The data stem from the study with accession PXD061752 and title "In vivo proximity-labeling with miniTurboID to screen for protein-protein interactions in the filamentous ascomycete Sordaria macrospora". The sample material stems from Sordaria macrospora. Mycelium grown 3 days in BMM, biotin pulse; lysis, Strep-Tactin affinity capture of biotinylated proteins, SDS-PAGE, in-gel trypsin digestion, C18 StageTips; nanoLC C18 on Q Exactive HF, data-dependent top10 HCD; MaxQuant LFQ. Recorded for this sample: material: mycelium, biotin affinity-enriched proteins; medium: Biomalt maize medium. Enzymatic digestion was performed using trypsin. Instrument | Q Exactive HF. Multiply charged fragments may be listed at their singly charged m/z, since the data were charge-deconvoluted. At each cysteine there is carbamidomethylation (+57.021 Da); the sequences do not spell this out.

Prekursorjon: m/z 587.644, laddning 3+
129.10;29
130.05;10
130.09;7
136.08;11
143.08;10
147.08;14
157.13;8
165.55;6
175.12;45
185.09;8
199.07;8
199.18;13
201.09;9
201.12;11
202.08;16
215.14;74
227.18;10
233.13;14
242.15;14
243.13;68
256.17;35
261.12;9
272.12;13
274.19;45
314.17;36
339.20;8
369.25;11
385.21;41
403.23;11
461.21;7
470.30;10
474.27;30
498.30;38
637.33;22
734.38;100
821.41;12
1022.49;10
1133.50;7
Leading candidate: IEAALIQSNSPYAEVR
Estimated confidence: 0.95
PTMs: none | Calculated mass: 1759.9105 Da | Explained intensity: 86% | Bonds covered: 12 of 15 | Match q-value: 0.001
What each peak is: 734.38 is y6, 215.14 is a2, 243.13 is b2, 175.12 is y1, 274.19 is y2, 385.21 is b4, 498.30 is b5, 314.17 is b3, 256.17 is int(AAL), 474.27 is y4, 637.33 is y5, 202.08 is int(SN), 233.13 is int(PY-CO), 242.15 is int(IQ), 199.18 is int(LI-CO), 272.12 is int(EAA), 821.41 is y7, 369.25 is int(AALI), 136.08 is Imm-Y, 403.23 is y3, 143.08 is int(AA), 470.30 is a5, 1022.49 is y9, 227.18 is int(LI), 201.09 is int(EA), 261.12 is int(PY), 185.09 is int(SP)